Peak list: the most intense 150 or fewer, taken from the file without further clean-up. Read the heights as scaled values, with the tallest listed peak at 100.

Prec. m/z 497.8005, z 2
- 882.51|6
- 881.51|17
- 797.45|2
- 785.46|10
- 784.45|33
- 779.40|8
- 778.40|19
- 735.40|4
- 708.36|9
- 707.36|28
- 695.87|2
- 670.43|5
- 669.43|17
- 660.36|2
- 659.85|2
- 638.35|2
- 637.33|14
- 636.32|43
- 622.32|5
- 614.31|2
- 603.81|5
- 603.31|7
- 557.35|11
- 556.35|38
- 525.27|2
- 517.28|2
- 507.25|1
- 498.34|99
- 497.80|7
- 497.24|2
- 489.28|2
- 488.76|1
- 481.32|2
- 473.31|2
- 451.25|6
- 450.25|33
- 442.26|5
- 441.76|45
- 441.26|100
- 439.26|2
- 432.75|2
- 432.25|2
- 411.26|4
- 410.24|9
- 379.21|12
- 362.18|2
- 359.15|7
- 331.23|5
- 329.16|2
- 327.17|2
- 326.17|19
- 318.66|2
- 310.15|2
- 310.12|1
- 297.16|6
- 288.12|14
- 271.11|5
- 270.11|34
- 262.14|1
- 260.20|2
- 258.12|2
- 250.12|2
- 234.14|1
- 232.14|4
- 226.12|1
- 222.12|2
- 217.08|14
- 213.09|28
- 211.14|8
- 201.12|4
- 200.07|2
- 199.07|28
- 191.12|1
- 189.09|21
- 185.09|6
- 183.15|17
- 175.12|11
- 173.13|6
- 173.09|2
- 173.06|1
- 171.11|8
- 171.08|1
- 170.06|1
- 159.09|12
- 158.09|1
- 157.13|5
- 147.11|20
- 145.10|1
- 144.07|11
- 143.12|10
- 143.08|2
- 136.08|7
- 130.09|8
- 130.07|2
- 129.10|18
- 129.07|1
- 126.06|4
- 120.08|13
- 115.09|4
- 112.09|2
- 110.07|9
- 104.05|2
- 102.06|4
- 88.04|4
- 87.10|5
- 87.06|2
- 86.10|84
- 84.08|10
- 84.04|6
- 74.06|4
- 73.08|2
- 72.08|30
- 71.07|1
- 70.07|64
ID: LPDLPQAIK - 0.99
Chemical formula: C46H79N11O13 | Bond coverage: 7 of 8 | Precursor neutral mass: 993.586 Da | Residues the ladder does not order: P5-Q6
Assignments: 147.11 = y1, 260.20 = y2, 331.23 = y3, 556.35 = y5, 669.43 = y6, 784.45 = y7, 881.51 = y8, 441.26 = y8 2+, 211.14 = b2, 326.17 = b3, 439.26 = b4, 735.40 = b7, 129.10 = y1-H2O, 130.09 = y1-NH3, 432.25 = y8-H2O 2+, 183.15 = a2, 411.26 = a4, 497.80 = parent 2+, 185.09 = internal-PD-CO, 213.09 = internal-PD, 226.12 = internal-PQ, 297.16 = internal-PQA, 410.24 = internal-LPQA, 622.32 = internal-PDLPQA, 70.07 = immonium P, 84.04 = immonium Q-NH3, 84.08 = immonium K-NH3, 86.10 = immonium L/I, 88.04 = immonium D, 71.07 = immonium P 13C, 87.10 = immonium L/I 13C, 327.17 = b3 13C, 432.75 = y8-H2O 2+ 13C, 441.76 = y8 2+ 13C, 442.26 = y8 2+ 13C2, 557.35 = y5 13C, 670.43 = y6 13C, 785.46 = y7 13C, 882.51 = y8 13C
Probably co-isolated: DTAAWAFGR (2+), giving 175.12 = y1, 217.08 = b2, 232.14 = y2, 288.12 = b3, 359.15 = b4, 379.21 = y3, 450.25 = y4, 636.32 = y5, 707.36 = y6, 778.40 = y7

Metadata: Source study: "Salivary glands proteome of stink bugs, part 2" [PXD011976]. Sample from Nezara viridula. The sample: material: salivary glands; sex and stage: mature female; extract: soluble protein extract, trypsin digest. Digestion was done with trypsin. Mass spectrometer used: Q Exactive Plus.